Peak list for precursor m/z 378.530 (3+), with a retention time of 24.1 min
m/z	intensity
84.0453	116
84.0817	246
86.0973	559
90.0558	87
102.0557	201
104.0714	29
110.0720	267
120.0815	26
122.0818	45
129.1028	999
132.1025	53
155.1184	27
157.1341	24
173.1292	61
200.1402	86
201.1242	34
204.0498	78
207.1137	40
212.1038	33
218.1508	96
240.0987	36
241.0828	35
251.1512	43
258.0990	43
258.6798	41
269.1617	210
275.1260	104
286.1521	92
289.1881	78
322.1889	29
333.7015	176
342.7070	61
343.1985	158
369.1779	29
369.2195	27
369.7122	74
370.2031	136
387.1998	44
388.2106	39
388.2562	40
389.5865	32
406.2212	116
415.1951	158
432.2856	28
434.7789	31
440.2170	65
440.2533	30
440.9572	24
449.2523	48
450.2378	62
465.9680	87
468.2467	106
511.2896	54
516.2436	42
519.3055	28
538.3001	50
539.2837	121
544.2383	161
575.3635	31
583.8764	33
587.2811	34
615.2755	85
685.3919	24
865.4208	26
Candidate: REEEAIHHL
Probability: 99%
Alternative assignments: n/a
PTMs: none
Calculated monoisotopic mass: 1132.5625 Da
Explained intensity: 38%
Backbone bonds with an ion: 7 of 8
Source protein: Protocadherin gamma-A10 (PCDHGA10, Q9Y5H3)
Organism: Homo sapiens
Measured neutral mass: 1132.568 Da
Order not fixed by the main ion series: R1-E2
Assigned peaks:
84.0453	116	Imm-E-H2O
84.0817	246	unassigned
86.0973	559	Imm-L/I
90.0558	87	unassigned
102.0557	201	Imm-E
104.0714	29	unassigned
110.0720	267	Imm-H
120.0815	26	unassigned
122.0818	45	unassigned
129.1028	999	unassigned
132.1025	53	y1
155.1184	27	unassigned
157.1341	24	unassigned
173.1292	61	unassigned
200.1402	86	unassigned
201.1242	34	unassigned
204.0498	78	unassigned
207.1137	40	unassigned
212.1038	33	unassigned
218.1508	96	unassigned
240.0987	36	unassigned
241.0828	35	unassigned
251.1512	43	y2-H2O
258.0990	43	unassigned
258.6798	41	unassigned
269.1617	210	y2
275.1260	104	unassigned
286.1521	92	b2
289.1881	78	unassigned
322.1889	29	AIH internal
333.7015	176	unassigned
342.7070	61	unassigned
343.1985	158	unassigned
369.1779	29	unassigned
369.2195	27	unassigned
369.7122	74	unassigned
370.2031	136	unassigned
387.1998	44	a3
388.2106	39	y3-H2O
388.2562	40	unassigned
389.5865	32	unassigned
406.2212	116	y3
415.1951	158	b3
432.2856	28	unassigned
434.7789	31	unassigned
440.2170	65	unassigned
440.2533	30	unassigned
440.9572	24	unassigned
449.2523	48	unassigned
450.2378	62	unassigned
465.9680	87	unassigned
468.2467	106	unassigned
511.2896	54	unassigned
516.2436	42	a4
519.3055	28	y4
538.3001	50	unassigned
539.2837	121	unassigned
544.2383	161	b4
575.3635	31	unassigned
583.8764	33	unassigned
587.2811	34	a5
615.2755	85	b5
685.3919	24	unassigned
865.4208	26	b7

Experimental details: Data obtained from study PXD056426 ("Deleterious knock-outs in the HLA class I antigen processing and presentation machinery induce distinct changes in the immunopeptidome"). Source organism: Homo sapiens. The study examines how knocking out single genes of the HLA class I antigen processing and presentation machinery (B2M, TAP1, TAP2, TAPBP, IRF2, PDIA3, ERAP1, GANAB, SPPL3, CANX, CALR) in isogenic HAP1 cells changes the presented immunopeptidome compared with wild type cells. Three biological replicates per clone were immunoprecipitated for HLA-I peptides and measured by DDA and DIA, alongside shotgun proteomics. Conditions of this sample: strain: HAP1; material: cultured cells; extract: HLA class I immunopeptides (W6/32 immunoprecipitation). A protease was not used on the sample before the peptides were measured. Spectra were recorded on Q Exactive HF using HCD fragmentation.